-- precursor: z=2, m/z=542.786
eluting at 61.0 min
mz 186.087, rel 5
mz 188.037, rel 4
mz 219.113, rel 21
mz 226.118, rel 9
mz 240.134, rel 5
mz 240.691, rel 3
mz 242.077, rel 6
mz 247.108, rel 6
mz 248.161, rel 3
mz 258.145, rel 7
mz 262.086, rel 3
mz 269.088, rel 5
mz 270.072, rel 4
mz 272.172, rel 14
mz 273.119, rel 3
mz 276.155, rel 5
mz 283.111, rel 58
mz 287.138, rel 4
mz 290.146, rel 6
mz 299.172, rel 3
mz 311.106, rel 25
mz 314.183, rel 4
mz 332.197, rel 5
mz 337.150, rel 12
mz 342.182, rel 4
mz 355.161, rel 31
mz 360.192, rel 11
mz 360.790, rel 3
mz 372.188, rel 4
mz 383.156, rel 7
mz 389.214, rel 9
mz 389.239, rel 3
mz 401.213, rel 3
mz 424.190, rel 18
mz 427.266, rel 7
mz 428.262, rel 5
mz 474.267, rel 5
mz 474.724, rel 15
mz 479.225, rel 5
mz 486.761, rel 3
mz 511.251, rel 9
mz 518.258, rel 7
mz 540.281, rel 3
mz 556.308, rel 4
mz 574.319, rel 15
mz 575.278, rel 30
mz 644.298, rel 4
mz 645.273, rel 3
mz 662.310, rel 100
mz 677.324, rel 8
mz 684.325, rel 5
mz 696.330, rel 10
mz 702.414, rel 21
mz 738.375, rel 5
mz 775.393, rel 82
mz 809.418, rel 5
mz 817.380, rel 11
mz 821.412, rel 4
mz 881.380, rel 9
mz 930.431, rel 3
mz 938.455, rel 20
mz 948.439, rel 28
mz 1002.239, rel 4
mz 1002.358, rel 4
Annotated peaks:
| m/z | ion |
|---|---|
| 332.20 | b3+ |
| 389.21 | b4+ |
| 518.26 | b5+ |
| 575.28 | b6+ |
| 938.46 | b9+ |
| 314.18 | b3-H2O+ |
Interpretation: FLAGEGYTVK, 85%; or something unlisted, 15%
Formula: C51H77N11O15 | Calculated mass: 1083.5601 Da | Species: Chlorobaculum tepidum | Precursor neutral mass: 1083.557 Da

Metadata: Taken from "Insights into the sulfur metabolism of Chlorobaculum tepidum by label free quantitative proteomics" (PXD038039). Derived from Chlorobaculum tepidum TLS. Conditions of this sample: material: whole cell lysate; time: 40 hours post incubation. Peptides were produced with trypsin as the protease. Fragmentation method: HCD.